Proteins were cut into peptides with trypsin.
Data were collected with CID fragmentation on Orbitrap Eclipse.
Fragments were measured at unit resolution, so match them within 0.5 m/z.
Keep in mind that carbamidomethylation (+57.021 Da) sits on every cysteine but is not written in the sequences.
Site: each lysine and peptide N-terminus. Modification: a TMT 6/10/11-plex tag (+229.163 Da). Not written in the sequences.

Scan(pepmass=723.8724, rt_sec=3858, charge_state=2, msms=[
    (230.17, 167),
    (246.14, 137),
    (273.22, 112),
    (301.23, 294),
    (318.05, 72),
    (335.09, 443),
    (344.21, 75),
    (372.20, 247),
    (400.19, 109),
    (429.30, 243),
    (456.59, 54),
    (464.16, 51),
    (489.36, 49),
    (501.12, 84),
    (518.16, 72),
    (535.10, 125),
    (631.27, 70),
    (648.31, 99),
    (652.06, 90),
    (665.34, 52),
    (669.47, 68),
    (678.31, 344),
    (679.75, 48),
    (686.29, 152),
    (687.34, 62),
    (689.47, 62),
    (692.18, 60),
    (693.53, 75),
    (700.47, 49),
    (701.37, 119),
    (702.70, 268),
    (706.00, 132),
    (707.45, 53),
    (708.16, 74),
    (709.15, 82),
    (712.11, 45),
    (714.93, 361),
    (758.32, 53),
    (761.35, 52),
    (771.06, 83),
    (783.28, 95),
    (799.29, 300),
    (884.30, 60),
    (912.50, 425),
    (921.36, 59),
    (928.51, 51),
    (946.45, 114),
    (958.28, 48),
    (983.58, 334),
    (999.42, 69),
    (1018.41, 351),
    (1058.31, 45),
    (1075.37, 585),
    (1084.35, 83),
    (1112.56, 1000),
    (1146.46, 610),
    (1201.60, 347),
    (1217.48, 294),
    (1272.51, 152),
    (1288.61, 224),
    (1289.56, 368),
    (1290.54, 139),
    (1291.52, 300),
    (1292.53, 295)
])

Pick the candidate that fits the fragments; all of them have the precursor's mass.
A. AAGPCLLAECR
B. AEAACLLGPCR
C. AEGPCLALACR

A fits best. Matching b and y ions: 18 for A, 10 for B and 6 for C.

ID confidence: near certain, 99%
Explained peaks: 273.22 [a1+], 301.23 [b1+], 318.05 [y2-NH3+], 335.09 [y2+], 344.21 [a2+], 372.20 [b2+], 429.30 [b3+], 464.16 [y3+], 518.16 [y4-NH3+], 535.10 [y4+], 631.27 [y5-NH3+], 648.31 [y5+], 686.29 [b5+], 687.34 [b5+ 13C], 714.93 [precursor-H2O++], 761.35 [y6+], 799.29 [b6+], 912.50 [b7+], 921.36 [y7+], 983.58 [b8+], 1018.41 [y8+], 1075.37 [y9+], 1112.56 [b9+], 1146.46 [y10+], 1272.51 [b10+]